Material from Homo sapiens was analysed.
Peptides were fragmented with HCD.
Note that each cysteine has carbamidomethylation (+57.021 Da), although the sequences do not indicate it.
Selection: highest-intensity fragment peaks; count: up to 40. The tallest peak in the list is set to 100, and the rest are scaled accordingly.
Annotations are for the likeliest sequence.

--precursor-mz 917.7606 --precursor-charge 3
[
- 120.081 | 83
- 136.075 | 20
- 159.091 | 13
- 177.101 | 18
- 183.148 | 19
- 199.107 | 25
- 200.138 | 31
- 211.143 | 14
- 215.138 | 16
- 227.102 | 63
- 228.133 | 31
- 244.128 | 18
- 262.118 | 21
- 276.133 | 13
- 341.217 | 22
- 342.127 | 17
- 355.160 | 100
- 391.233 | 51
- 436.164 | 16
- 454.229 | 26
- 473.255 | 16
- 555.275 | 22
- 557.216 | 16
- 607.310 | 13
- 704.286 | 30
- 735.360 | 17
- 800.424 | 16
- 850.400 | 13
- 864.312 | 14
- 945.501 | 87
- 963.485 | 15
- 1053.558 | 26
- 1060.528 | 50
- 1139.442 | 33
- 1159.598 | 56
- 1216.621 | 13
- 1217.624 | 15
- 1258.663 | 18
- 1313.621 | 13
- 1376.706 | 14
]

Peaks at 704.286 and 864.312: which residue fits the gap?
That is a gap of 160.026, so it matches cysteine (C) with carbamidomethylation (residue mass 160.031).

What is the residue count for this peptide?
Number of residues: 23.

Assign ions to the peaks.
[(391.23, "y3 +PFK"), (607.31, "y5 +TD"), (735.36, "y6 +Q"), (945.50, "y8 +PI"), (473.26, "y8++"), (1060.53, "y9 +D"), (1159.60, "y10 +V"), (1258.66, "y11 +V"), (227.10, "b2 +PE"), (342.13, "b3 +D"), (557.22, "b5 +TN"), (704.29, "b6 +F"), (864.31, "b7 +C"), (1139.44, "b9 +FQ"), (199.11, "a2"), (183.15, "int(PI-CO)"), (200.14, "int(QV-CO)"), (211.14, "int(PI)"), (228.13, "int(QV)"), (262.12, "int(NF)"), (276.13, "int(FQ)"), (355.16, "int(QPE)"), (436.16, "int(CFQ)"), (454.23, "int(PEQV)"), (555.28, "int(PIQTD)"), (120.08, "F immonium")]

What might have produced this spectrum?
PEDTNFCFQPEQVVDPIQTDPFK, very high

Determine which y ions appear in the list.
y3, y5, y6, y8, y9, y10 and y11.

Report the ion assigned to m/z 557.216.
The signal at m/z 557.216 corresponds to b5, namely the first 5 residues (PEDTN), charge 1+.

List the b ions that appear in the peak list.
b2, b3, b5, b6, b7 and b9.

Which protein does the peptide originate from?
Microtubule-associated protein 4 (MAP4, P27816), residues 120 to 142.